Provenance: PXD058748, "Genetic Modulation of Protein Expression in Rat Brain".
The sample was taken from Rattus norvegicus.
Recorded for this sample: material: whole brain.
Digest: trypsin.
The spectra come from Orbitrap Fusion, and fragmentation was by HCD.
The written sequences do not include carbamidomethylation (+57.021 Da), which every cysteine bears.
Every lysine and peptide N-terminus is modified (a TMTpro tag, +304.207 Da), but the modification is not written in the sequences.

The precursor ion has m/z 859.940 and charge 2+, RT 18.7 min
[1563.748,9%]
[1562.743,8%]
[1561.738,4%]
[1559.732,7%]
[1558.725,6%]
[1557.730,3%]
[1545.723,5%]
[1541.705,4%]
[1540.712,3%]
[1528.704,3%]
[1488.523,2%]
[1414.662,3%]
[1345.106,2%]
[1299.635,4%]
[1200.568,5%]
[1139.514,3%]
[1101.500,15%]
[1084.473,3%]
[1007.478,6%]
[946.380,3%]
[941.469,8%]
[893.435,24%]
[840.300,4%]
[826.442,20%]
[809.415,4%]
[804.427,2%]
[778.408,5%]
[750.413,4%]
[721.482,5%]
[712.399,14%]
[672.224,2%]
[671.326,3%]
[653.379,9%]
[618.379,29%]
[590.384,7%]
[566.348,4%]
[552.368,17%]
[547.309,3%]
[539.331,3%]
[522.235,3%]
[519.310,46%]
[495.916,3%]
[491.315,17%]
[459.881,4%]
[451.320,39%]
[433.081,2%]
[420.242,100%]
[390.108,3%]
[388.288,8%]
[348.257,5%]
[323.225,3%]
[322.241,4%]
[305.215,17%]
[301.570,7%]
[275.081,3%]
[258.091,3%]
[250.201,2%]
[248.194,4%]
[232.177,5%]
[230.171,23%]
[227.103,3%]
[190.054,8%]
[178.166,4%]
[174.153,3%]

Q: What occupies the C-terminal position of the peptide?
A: Lysine [K].

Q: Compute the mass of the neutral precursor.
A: It is 1717.865 Da, since (m/z − 1.00728) × 2 gives that value.

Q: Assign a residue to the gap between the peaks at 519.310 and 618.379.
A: The spacing comes out at 99.069. That corresponds to valine (V), residue mass 99.068.

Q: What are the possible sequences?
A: DVVCDNCTK [very high, 99%]

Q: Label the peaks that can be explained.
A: internal NC (275.081); whole tag (305.215); internal CDN (390.108); b1 (420.242); y1 (451.320); a2 (491.315); b2 (519.310); y2 (552.368); a3 (590.384); b3 (618.379); y3 (712.399); a4 (750.413); b4 (778.408); y4-NH3 (809.415); y4 (826.442); b5 (893.435); y5 (941.469); b6 (1007.478); y6-NH3 (1084.473); y6 (1101.500); y7 (1200.568); y8 (1299.635)

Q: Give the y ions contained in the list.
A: y1, y2, y3, y4, y5, y6, y7 and y8.

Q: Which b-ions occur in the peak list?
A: b1, b2, b3, b4, b5 and b6.